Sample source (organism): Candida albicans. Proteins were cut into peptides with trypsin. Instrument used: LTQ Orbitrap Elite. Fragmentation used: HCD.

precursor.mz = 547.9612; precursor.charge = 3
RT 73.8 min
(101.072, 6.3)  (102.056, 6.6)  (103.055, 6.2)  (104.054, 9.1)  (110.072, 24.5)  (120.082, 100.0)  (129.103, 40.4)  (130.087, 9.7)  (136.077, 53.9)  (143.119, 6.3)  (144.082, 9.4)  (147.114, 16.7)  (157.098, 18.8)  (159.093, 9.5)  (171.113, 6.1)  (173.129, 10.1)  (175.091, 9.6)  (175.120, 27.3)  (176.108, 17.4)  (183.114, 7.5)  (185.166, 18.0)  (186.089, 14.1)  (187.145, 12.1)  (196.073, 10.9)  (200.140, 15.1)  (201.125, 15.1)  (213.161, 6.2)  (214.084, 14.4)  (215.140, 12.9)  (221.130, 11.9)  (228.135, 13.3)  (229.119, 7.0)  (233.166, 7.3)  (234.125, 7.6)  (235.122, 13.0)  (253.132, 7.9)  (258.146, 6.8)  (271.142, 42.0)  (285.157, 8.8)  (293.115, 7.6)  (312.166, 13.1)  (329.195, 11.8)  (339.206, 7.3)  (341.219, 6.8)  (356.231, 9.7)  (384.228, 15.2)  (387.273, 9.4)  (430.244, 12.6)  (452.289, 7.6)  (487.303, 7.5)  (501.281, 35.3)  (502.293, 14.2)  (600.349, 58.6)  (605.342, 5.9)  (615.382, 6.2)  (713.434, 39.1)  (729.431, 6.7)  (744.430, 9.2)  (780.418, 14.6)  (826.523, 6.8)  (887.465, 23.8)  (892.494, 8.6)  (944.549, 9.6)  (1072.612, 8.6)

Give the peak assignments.
101.072 is immonium Q; 102.056 is immonium E; 110.072 is immonium H; 120.082 is immonium F; 175.120 is y1; 221.130 is a2; 387.273 is y3; 502.293 is y4; 605.342 is y10^2; 615.382 is y5; 744.430 is y6; 944.549 is y8; 1072.612 is y9

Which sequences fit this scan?
1. FTSPHQTVEIDIVR	almost certain, 99%
Another precursor seems to contribute: GVNLLVATPGR/2 at m/z 548.83, with 157.098 is b2; 271.142 is b3; 329.195 is y3; 384.228 is b4; 430.244 is y4; 501.281 is y5; 600.349 is y6; 713.434 is y7; 826.523 is y8